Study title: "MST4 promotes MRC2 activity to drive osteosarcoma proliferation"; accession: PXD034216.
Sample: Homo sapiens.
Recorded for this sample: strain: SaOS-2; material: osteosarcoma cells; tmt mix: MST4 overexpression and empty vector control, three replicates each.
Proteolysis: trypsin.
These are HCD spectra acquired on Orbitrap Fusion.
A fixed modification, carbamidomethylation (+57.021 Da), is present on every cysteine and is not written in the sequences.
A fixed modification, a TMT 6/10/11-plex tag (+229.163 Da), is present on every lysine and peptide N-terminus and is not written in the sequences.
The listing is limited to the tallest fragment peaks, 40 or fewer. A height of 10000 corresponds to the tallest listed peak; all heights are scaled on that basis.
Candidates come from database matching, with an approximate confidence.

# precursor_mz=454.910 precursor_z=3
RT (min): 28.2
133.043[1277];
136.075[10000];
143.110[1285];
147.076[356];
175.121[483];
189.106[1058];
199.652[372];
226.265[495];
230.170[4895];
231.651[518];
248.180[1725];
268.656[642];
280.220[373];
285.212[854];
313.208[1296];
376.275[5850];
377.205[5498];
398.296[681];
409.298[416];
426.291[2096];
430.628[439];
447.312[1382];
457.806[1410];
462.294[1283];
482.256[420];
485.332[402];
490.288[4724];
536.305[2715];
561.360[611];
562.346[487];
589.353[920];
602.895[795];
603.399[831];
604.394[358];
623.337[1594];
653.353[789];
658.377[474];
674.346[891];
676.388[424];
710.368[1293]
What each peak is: y1 = 376.275, y2 = 536.305, y2^2 = 268.656, y3 = 623.337, y4 = 710.368, b1 = 377.205, b2 = 490.288, b3 = 653.353, b2-CH4SO = 426.291, b3-CH4SO = 589.353, b4-CH4SO = 676.388, a2 = 462.294, Imm-C(cam) = 133.043, Imm-Y = 136.075, whole tag = 230.170
Assignment: M(+15.99)LYSSCK
Chance of being right: 99%
Modified residues: oxidation on M1; Molecular formula: C53[13C]8H101N11[15N]2O17S2; Theoretical neutral mass: 1361.7089 Da; Explained intensity: 71%; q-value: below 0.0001; Precursor neutral mass: 1361.708 Da